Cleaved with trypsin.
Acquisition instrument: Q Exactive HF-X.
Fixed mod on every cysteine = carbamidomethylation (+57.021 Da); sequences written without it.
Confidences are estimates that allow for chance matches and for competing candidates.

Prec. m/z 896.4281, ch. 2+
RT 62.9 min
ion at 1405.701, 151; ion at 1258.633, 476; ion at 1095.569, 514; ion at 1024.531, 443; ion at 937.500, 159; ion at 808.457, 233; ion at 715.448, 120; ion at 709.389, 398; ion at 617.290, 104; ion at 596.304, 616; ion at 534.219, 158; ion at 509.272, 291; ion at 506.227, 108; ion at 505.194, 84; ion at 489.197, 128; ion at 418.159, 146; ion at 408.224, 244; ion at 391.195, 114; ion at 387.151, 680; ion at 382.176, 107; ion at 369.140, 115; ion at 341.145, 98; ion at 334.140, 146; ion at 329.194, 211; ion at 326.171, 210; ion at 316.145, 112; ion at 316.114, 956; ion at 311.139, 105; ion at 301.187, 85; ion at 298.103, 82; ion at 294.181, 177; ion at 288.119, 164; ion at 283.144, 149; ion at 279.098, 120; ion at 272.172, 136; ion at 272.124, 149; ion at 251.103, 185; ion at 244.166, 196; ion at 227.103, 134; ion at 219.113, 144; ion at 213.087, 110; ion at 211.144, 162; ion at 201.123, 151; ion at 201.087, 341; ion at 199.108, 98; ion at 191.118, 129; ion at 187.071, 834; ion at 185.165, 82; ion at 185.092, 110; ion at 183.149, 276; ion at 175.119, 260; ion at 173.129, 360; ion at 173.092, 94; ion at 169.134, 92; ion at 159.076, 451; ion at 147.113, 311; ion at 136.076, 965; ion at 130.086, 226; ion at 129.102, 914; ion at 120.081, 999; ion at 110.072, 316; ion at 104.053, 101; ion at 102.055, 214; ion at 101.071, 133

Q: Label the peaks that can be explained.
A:
147.113,y(1) +K
294.181,y(2) +F
408.224,y(3) +N
509.272,y(4) +T
596.304,y(5) +S
709.389,y(6) +L
808.457,y(7) +V
937.500,y(8) +E
1024.531,y(9) +S
1095.569,y(10) +A
1258.633,y(11) +Y
1405.701,y(12) +F
187.071,b(2) +DA
316.114,b(3) +E
387.151,b(4) +A
534.219,b(5) +F
129.102,y(1)-18
130.086,y(1)-17
391.195,y(3)-17
298.103,b(3)-18
369.140,b(4)-18
159.076,a(2)
288.119,a(3)
506.227,a(5)
173.092,internal-AE-28
173.129,internal-LS-28
191.118,internal-AF-28
201.087,internal-AE
201.123,internal-LS
219.113,internal-AF
272.124,internal-AEA
283.144,internal-FY-28
311.139,internal-FY
382.176,internal-AFY
102.055,imm. E
120.081,imm. F
136.076,imm. Y

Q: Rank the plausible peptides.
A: DAEAFYASEVLSTNFK
Match confidence: 99%